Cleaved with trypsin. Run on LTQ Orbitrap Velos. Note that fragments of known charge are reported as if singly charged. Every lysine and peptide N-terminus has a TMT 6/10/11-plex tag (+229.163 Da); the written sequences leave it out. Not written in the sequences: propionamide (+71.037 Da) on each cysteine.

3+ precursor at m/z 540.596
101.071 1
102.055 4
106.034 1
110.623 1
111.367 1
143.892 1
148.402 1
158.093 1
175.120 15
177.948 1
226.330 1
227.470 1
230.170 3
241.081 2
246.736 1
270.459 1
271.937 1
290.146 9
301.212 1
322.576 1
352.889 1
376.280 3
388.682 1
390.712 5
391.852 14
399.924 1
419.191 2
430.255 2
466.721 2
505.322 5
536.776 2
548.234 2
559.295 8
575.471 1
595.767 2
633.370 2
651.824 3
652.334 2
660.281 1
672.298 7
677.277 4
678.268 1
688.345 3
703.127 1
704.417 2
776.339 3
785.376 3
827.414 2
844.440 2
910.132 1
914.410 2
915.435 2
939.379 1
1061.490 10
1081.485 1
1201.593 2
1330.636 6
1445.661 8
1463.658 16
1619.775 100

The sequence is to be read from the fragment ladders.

The uncharged mass of the precursor at m/z 540.596 (3+) is 1618.766 Da.

In the y series, reading runs from the C-terminus and begins at water plus a proton (19.018):
y1 175.120: +156.102 = R
y2 290.146: +115.026 = D
y3 419.191: +129.045 = E
y4 548.234: +129.043 = E
y5 677.277: +129.043 = E
y6 776.339: +99.062 = V
y8 1061.490: +285.151 = a gap that could be E + R, or V + W
What is left from the last y ion to MH+: 558.28 = a gap, not read here

Series: b; read from: N-terminus; start: a proton (1.007):
b1 301.212: +300.205 = A with the terminal +229.16
b2 430.255: +129.043 = E
b3 559.295: +129.040 = E
b4 688.345: +129.050 = E
b5 844.440: +156.095 = R
b? 1201.593: +357.153 = a gap, not read here
b? 1330.636: +129.043 = E
b? 1445.661: +115.025 = D
Final b -> MH+ less water: 156.10 = R

Result: AEEERVEEEDR, 1618.764 Da (calculated).

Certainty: confident, 99%
Matched peaks: 1619.775: parent, 175.120: y1, 1061.490: y8, 290.146: y2, 1445.661: b10, 559.295: b3, 1330.636: b9, 102.055: E immonium, 677.277: y5, 776.339: y6, 688.345: b4, 230.170: whole tag, 536.776: b7++, 430.255: b2, 466.721: y7++, 1201.593: b8, 827.414: b5-NH3, 915.435: y7-NH3, 844.440: b5, 595.767: y9++, 419.191: y3, 548.234: y4, 660.281: y10++, 388.682: y6++, 301.212: b1, 158.093: y1-NH3